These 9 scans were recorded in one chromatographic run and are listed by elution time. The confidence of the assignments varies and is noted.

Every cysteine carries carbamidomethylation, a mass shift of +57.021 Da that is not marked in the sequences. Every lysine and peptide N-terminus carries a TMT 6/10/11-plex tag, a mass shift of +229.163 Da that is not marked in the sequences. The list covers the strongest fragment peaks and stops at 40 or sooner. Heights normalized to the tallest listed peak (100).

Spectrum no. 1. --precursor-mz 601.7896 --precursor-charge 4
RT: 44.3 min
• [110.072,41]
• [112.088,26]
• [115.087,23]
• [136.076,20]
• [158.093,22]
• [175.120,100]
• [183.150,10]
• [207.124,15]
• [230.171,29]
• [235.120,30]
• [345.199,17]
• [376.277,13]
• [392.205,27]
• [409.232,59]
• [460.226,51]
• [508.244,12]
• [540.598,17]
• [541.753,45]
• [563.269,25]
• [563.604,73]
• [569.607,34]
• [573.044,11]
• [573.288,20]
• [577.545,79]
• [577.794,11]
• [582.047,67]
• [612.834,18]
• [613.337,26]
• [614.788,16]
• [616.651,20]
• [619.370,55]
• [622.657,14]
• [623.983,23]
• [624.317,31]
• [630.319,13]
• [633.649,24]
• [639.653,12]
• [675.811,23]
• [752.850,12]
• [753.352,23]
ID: DDTSRYDERPGPS(+79.97)PLPHR
Reliability: 90%
Modified residues: phosphorylation on S13 | Monoisotopic mass: 2403.1171 Da | Backbone bonds with an ion: 6 of 17 | Species: Mus musculus | Precursor neutral mass: 2403.129 Da
Matched peaks: y1 at 175.120, y3 at 409.232, y5 at 619.370, b2 at 460.226, b7++ at 541.753, H immonium at 110.072, internal PH at 235.120, cleaved tag at 230.171, y3-NH3 at 392.205, y11-H3PO4++ iso1 at 613.337, R-NH3 immonium at 112.088, b11-NH3++ iso1 at 753.352, b9-NH3++ at 675.811, y1-NH3 at 158.093, Y immonium at 136.076, y11-H3PO4++ at 612.834, b1 at 345.199, internal PH-CO at 207.124, b11-NH3++ at 752.850

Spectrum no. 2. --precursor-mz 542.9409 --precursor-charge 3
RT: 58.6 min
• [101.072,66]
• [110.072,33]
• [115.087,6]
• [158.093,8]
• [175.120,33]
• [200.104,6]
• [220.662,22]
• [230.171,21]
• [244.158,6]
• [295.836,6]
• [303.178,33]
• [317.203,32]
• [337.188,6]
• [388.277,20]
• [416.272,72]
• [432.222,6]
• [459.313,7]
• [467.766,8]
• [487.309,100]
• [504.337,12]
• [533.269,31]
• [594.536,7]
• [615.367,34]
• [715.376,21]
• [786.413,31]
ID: SVAQQAS(+79.97)LTEQR
Reliability: 95%
Modified residues: phosphorylation on S7 | Monoisotopic mass: 1625.7977 Da | Backbone bonds with an ion: 8 of 11 | Species: Mus musculus | Precursor neutral mass: 1625.801 Da
Matched peaks: b3 at 487.309, b2 at 416.272, Q immonium at 101.072, b4 at 615.367, y1 at 175.120, y2 at 303.178, b1 at 317.203, y7-H3PO4 at 786.413, y4 at 533.269, cleaved tag at 230.171, y6-H3PO4 at 715.376, a2 at 388.277, y1-NH3 at 158.093, a3 at 459.313, y3 at 432.222, internal AQ at 200.104

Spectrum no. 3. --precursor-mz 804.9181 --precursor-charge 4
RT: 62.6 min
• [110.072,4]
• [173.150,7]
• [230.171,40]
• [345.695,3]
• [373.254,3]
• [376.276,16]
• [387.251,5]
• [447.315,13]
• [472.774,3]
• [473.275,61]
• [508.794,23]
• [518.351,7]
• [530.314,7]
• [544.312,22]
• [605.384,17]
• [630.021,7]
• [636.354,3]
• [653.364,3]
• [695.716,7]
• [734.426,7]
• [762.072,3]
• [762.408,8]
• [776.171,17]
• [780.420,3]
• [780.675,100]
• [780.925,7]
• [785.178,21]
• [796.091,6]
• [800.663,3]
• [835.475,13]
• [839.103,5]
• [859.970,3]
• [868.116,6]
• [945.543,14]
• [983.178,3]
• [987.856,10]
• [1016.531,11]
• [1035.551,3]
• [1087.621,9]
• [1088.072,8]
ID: KGEGDAAPSEEKAGS(+79.97)AETESAAK
Reliability: 95%
Modified residues: phosphorylation on S15 | Monoisotopic mass: 3215.6370 Da | Backbone bonds with an ion: 13 of 22 | Species: Mus musculus | Precursor neutral mass: 3215.643 Da
Matched peaks: b5++ at 473.275, cleaved tag at 230.171, b6++ at 508.794, b7++ at 544.312, y4 at 605.384, y1 at 376.276, b5 at 945.543, y2 at 447.315, y6 at 835.475, y16-H3PO4++ at 1016.531, b7 at 1087.621, y5 at 734.426, y3 at 518.351, b3++ at 387.251, b13+++ at 653.364, prec-NH3++++ at 800.663, b9++ at 636.354, y8 at 1035.551, prec-H3PO4++++ at 780.420, y13-H3PO4++ at 859.970

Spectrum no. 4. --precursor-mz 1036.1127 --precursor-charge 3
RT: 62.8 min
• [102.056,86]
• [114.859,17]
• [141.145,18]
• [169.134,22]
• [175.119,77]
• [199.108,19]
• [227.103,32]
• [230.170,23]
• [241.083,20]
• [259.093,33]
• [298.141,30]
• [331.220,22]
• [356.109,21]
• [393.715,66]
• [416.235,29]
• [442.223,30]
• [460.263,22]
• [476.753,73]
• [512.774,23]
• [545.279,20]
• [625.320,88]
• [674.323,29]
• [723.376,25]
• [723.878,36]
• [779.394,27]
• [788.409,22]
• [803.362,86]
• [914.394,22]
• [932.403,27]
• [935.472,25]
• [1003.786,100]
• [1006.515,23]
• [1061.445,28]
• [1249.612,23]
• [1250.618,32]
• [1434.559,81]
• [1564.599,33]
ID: GEEEEEEEEDEPVPEAPS(+79.97)PTQERR
Reliability: 98%
Modified residues: phosphorylation on S18 | Monoisotopic mass: 3105.3138 Da | Backbone bonds with an ion: 11 of 23 | Species: Mus musculus | Precursor neutral mass: 3105.316 Da
Matched peaks: y11-H3PO4++ at 625.320, b5 at 803.362, E immonium at 102.056, b10 at 1434.559, y1 at 175.119, y8-H3PO4++ at 476.753, y6++ at 393.715, y13-H3PO4++ iso1 at 723.878, internal EE at 259.093, internal EP at 227.103, internal PEA at 298.141, b4 at 674.323, b2 at 416.235, b7 at 1061.445, b6 at 932.403, y13-H3PO4++ at 723.376, cleaved tag at 230.170, b6-H2O at 914.394, y2 at 331.220, y3 at 460.263, internal EE-H2O at 241.083, b3 at 545.279, internal PT at 199.108

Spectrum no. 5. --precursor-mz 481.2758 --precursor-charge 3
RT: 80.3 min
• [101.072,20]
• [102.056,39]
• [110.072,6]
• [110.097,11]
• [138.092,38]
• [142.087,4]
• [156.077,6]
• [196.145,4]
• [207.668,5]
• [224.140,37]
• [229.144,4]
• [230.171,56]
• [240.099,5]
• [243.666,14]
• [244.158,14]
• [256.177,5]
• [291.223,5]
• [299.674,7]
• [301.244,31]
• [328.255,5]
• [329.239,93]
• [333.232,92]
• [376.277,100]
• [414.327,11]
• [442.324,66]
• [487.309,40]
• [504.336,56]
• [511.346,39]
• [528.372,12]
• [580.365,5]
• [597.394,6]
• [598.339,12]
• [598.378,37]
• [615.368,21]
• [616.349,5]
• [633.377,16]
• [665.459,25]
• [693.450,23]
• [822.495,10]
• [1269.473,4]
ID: VIS(+79.97)SIEQK
Reliability: 70%
Competing matches: VLS(+79.97)SIEQK [25%]
The I/L forms fit the peaks equally well.
Precursor neutral mass: 1440.806 Da
Matched peaks (best match): y1 at 376.277, b1 at 329.239, b2 at 442.324, cleaved tag at 230.171, y2 at 504.336, y2-NH3 at 487.309, E immonium at 102.056, b3-H3PO4 at 511.346, b4-H3PO4 at 598.378, a1 at 301.244, y3-H2O at 615.368, Q immonium at 101.072, y3 at 633.377, y2-NH3++ at 244.158, a2 at 414.327, y3-NH3 at 616.349

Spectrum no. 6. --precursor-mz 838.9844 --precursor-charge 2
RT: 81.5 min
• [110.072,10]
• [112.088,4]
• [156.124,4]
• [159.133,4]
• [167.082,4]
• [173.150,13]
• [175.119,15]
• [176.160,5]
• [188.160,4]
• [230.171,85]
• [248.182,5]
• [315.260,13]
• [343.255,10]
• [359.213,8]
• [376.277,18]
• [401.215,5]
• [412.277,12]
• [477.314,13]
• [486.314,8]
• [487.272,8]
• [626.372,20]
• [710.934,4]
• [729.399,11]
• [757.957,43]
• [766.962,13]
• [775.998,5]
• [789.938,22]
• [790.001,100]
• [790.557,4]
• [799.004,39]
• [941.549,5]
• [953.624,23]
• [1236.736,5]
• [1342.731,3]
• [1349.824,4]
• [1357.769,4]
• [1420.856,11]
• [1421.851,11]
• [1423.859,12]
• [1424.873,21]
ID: LS(+79.97)VDYGKK
Reliability: 99%
Modified residues: phosphorylation on S2 | Monoisotopic mass: 1675.9519 Da | Backbone bonds with an ion: 4 of 7 | Precursor neutral mass: 1675.954 Da
Matched peaks: prec-H3PO4++ at 790.001, cleaved tag at 230.171, y4 at 953.624, b4-H3PO4 at 626.372, y1 at 376.277, y4++ at 477.314, a1 at 315.260, b2-H3PO4 at 412.277, b1 at 343.255, y7-H3PO4 at 1236.736, y3 at 790.557

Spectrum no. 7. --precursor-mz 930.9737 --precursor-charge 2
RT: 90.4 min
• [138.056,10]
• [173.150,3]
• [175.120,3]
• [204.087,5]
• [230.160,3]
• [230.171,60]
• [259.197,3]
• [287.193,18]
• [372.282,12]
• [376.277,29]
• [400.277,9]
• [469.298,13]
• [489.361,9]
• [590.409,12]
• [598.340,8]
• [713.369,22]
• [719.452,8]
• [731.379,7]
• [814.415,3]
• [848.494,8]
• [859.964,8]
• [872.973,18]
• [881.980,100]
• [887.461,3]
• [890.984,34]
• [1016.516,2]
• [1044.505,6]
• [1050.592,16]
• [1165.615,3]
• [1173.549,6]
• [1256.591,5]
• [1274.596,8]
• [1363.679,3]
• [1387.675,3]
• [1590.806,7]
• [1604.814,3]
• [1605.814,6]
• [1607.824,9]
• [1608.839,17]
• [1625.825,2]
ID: GLS(+79.97)EDTTEETLK
Reliability: 99%
Modified residues: phosphorylation on S3 | Monoisotopic mass: 1859.9171 Da | Backbone bonds with an ion: 9 of 11 | Species: Mus musculus | Precursor neutral mass: 1859.933 Da
Matched peaks: prec-H3PO4++ at 881.980, cleaved tag at 230.171, y1 at 376.277, b5-H3PO4 at 713.369, b1 at 287.193, y7 at 1050.592, b3-H3PO4 at 469.298, a2 at 372.282, y3 at 590.409, b2 at 400.277, y2 at 489.361, y4 at 719.452, b10-H3PO4 at 1274.596, y5 at 848.494, b4-H3PO4 at 598.340, b8-H3PO4 at 1044.505, b9-H3PO4 at 1173.549, a1 at 259.197, y8 at 1165.615, y10-H3PO4 at 1363.679, b11-H3PO4 at 1387.675, b6-H3PO4 at 814.415

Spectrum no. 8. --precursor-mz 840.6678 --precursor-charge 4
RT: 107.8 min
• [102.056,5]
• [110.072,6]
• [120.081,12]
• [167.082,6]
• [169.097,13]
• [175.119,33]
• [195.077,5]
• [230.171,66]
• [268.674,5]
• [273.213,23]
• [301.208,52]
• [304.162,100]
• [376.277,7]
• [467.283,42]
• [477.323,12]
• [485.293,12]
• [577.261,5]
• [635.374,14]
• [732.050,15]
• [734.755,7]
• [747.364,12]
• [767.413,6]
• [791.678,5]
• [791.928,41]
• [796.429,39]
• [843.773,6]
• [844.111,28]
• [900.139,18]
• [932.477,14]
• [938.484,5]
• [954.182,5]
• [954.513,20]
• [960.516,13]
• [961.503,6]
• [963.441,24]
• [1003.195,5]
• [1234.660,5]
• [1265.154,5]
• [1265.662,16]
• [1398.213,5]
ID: APS(+79.97)PAPAVS(+79.97)PKREVLYDSEGLSADER
Reliability: 60%
Competing matches: APS(+79.97)PAPAVSPKREVLY(+79.97)DSEGLSADER [25%]
Localization is not certain.
Species: Mus musculus | Precursor neutral mass: 3358.642 Da
Matched peaks (best match): y2 at 304.162, cleaved tag at 230.171, b1 at 301.208, b3-H3PO4 at 467.283, y1 at 175.119, y9 at 963.441, a1 at 273.213, b5-H3PO4 at 635.374, y23+++ at 932.477, internal PA at 169.097, y7 at 747.364, E immonium at 102.056, y23++ at 1398.213, y5 at 577.261, y21-H3PO4++ at 1265.154

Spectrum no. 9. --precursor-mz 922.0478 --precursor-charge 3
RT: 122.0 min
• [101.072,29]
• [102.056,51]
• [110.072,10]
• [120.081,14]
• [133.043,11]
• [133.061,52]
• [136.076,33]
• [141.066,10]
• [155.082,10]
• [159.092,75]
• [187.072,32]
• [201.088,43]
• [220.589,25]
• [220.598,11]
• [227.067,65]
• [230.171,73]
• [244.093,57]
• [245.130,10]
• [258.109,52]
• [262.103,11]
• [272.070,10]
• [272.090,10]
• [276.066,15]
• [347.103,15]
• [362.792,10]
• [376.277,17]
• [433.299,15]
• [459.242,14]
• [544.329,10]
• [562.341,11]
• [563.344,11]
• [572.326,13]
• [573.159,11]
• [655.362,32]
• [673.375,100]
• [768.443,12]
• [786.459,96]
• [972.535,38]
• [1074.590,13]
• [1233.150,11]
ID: DNLTLWTS(+79.97)DSAGEECDAAEGAEN
Reliability: 40%
Competing matches: DNLTLWTSDS(+79.97)AGEECDAAEGAEN [25%]; DNLTLWT(+79.97)SDSAGEECDAAEGAEN [25%]
Localization is not certain.
Species: Mus musculus | Precursor neutral mass: 2763.122 Da
Matched peaks (best match): b4 at 673.375, b5 at 786.459, W immonium at 159.092, cleaved tag at 230.171, y2-H2O at 244.093, y1 at 133.061, internal AGE at 258.109, E immonium at 102.056, internal AE at 201.088, b6 at 972.535, internal GE at 187.072, b4-H2O at 655.362, internal CDA at 347.103, internal CD at 276.066, b2 at 459.242, b3 at 572.326, b5-H2O at 768.443, C(cam) immonium at 133.043, y2 at 262.103, a3 at 544.329

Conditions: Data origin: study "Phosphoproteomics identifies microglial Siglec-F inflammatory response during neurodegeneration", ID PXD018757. Material from Mus musculus was analysed. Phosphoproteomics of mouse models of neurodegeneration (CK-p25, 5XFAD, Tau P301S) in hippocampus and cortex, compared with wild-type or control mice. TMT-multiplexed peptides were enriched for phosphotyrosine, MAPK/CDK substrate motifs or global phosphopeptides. The sample: method: TMT labelled, phosphopeptide enrichment, LC-MS/MS. Digestion protease: trypsin. Dissociation method: HCD.